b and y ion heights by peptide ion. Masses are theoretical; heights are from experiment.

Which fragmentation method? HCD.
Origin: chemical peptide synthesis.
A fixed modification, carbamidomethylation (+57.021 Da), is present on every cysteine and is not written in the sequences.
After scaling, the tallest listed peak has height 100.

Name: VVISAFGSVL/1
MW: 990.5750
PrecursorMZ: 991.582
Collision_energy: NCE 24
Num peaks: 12
199.144 6 b2
312.228 9 b3
399.260 9 b4
470.297 50 b5
522.292 72 y5
593.329 28 y6
617.366 100 b6
674.387 72 b7
680.361 38 y7
761.419 100 b8
793.445 28 y8
860.488 97 b9

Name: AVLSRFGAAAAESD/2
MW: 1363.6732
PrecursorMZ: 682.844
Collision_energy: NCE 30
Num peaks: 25
134.045 32 y1
171.113 29 b2
221.077 100 y2
284.197 4 b3
350.119 14 y3
371.229 2 b4
401.732 6 b8++
421.157 7 y4
437.251 29 b9++
472.769 42 b10++
492.194 4 y5
508.288 16 b11++
527.330 15 b5
563.231 2 y6
572.809 3 b12++
616.325 3 b13++
731.420 9 b7
802.457 24 b8
873.494 53 b9
944.531 77 b10
994.459 3 y10
1015.568 82 b11
1081.491 16 y11
1144.611 63 b12
1194.575 20 y12

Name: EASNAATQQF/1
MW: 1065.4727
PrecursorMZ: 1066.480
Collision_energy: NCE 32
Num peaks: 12
166.086 30 y1
201.087 10 b2
294.145 100 y2
402.162 18 b4
422.203 26 y3
473.199 92 b5
523.251 20 y4
544.236 54 b6
645.284 28 b7
665.325 10 y6
773.342 16 b8
901.401 14 b9

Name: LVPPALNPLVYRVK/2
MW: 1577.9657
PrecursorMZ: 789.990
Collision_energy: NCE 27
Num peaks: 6
213.160 1 b2
635.388 2 y11++
683.914 100 y12++
874.551 2 y7
1269.768 2 y11
1366.821 2 y12

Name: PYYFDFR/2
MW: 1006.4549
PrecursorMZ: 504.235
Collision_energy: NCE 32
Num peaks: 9
175.119 7 y1
261.123 29 b2
322.187 100 y2
424.187 6 b3
437.214 5 y3
584.283 18 y4
686.282 3 b5
747.346 81 y5
910.409 66 y6

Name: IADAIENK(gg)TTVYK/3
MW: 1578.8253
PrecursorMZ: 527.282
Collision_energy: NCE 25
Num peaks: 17
147.113 14 y1
185.128 33 b2
300.155 14 b3
310.176 22 y2
371.193 11 b4
409.245 8 y3
484.264 6 y7++
510.292 14 y4
548.785 9 y8++
605.327 18 y9++
611.340 20 y5
640.846 21 y10++
698.359 86 y11++
733.878 100 y12++
853.478 7 y6
967.521 19 y7
1096.563 21 y8

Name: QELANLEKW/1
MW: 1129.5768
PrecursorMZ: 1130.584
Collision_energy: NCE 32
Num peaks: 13
258.108 92 b2
333.192 100 y2
371.193 96 b3
442.230 48 b4
462.235 31 y3
556.273 69 b5
575.319 33 y4
669.357 38 b6
689.362 54 y5
760.399 35 y6
798.399 29 b7
873.483 37 y7
926.494 17 b8

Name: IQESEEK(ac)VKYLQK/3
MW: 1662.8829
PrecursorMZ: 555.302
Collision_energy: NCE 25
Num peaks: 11
147.113 2 y1
242.150 19 b2
371.193 3 b3
539.319 2 y8++
551.319 2 y4
603.840 3 y9++
647.356 18 y10++
679.414 2 y5
711.877 100 y11++
775.907 27 y12++
778.482 1 y6